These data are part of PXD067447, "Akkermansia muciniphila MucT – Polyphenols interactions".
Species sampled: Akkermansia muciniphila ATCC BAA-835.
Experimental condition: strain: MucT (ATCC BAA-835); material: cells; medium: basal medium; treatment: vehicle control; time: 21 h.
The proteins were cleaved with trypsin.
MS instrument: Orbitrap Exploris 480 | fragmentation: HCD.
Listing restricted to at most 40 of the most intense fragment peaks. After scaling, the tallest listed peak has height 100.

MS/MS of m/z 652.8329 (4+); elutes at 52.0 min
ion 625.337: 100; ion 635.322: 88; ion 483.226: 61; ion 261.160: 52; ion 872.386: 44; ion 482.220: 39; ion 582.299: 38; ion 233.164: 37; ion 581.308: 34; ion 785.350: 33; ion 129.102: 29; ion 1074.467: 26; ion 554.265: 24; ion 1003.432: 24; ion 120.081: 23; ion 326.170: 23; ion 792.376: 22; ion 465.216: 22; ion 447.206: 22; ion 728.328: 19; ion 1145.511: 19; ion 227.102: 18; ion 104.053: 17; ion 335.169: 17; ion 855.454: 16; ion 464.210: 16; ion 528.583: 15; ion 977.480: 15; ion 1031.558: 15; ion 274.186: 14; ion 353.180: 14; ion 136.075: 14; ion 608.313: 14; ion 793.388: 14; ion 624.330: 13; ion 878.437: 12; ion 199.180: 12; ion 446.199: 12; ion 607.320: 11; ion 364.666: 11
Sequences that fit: {"LFIPGPTEVAPEVLAAMSGPMMGHR": "90%"}
Mods: none; Molecular formula: C116H186N30O32S3; Calculated monoisotopic mass: 2607.3012 Da; Error: +0.5 ppm; Share of listed intensity explained: 42%; Backbone bonds with an ion: 9 of 24; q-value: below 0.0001; Protein match: Alanine--glyoxylate transaminase (Amuc_0703, B2UQ05); Precursor neutral mass: 2607.302 Da
Fragment ions: y6 = 728.33; y6^2 = 364.67; y7 +G = 785.35; y8 +S = 872.39; y9 +M = 1003.43; y10 +A = 1074.47; y11 +A = 1145.51; y15^2 = 792.38; y15^3 = 528.58; b2 +LF = 261.16; b8 = 855.45; a2 = 233.16; int PEV = 326.17; int PGPT = 353.18; int PGPTE = 482.22; imm M = 104.05; imm F = 120.08